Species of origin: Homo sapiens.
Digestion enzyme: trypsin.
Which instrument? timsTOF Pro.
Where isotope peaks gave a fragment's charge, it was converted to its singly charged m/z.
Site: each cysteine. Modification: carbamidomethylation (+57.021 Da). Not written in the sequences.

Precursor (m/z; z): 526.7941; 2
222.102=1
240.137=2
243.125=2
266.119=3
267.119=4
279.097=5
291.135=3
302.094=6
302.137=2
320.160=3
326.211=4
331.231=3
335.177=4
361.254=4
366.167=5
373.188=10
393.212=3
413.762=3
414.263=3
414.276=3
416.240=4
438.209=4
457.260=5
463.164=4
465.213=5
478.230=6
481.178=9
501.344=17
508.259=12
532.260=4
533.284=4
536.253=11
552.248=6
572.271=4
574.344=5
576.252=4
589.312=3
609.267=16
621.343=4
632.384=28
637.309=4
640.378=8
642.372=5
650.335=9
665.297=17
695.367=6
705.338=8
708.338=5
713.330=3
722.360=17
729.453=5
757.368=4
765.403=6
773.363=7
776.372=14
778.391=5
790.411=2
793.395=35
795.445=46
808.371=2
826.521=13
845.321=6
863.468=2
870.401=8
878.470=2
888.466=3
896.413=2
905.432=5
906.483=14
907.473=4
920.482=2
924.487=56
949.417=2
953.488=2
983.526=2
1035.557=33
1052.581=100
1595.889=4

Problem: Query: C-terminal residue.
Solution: Lysine, K.

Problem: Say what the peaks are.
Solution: 331.231 = y3, 501.344 = y5, 632.384 = y6, 795.445 = y7, 924.487 = y8, 552.248 = b4, 609.267 = b5, 722.360 = b6, 793.395 = b7, 906.483 = b8, 907.473 = y8-NH3, 240.137 = b2-H2O, 705.338 = b6-NH3, 776.372 = b7-NH3, 888.466 = b8-H2O, 393.212 = a3, 765.403 = a7, 1052.581 = parent, 481.178 = int EYMG

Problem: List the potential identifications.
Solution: KEYMGLAIK
Probability correct: 99%